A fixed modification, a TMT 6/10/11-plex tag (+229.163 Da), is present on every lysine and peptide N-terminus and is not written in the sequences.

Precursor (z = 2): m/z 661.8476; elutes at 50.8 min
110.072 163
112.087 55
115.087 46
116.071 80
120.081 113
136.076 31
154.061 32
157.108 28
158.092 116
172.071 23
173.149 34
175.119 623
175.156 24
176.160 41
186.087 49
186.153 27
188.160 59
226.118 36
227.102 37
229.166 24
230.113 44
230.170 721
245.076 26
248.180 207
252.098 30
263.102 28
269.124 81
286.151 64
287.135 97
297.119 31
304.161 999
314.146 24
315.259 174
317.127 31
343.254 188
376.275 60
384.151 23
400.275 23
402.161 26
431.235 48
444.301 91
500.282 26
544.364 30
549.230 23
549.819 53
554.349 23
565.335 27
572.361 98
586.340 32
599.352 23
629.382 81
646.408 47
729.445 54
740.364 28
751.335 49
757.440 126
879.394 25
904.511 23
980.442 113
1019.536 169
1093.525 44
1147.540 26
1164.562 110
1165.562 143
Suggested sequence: ITQGQFDER
Confidence in the match: 99%
Modified residues: only the fixed ones
Molecular formula: C54[13C]4H92N15[15N]O19
Precursor error: -1.7 ppm
Explained intensity: 71%
Bond coverage: 8 of 8
Source protein: Creatine kinase S-type, mitochondrial (CKMT2, F6X8T2)
Protein positions: 298-306
Precursor neutral mass: 1321.681 Da
Ions assigned: 112.087: imm. R-NH3, 120.081: imm. F, 157.108: y1-H2O, 158.092: y1-NH3, 175.119: y1, 186.087: int QG, 230.113: int TQ, 230.170: tag ion, 245.076: int DE, 263.102: int FD, 286.151: y2-H2O, 287.135: y2-NH3, 304.161: y2, 314.146: int QGQ, 315.259: a1, 343.254: b1, 402.161: y3-NH3, 444.301: b2, 544.364: a3, 549.230: y4-NH3, 554.349: b3-H2O, 572.361: b3, 629.382: b4, 729.445: a5, 751.335: y6, 757.440: b5, 879.394: y7, 904.511: b6, 980.442: y8, 1019.536: b7

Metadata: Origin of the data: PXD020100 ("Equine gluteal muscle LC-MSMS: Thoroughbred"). Sample species: Equus caballus. Experimental condition: strain: Thoroughbred; material: gluteus medius muscle; mixed groups: 5 RER-susceptible and 5 control horses in one TMT11 multiplex. Digest: trypsin. The mass spectrometer was Q Exactive HF.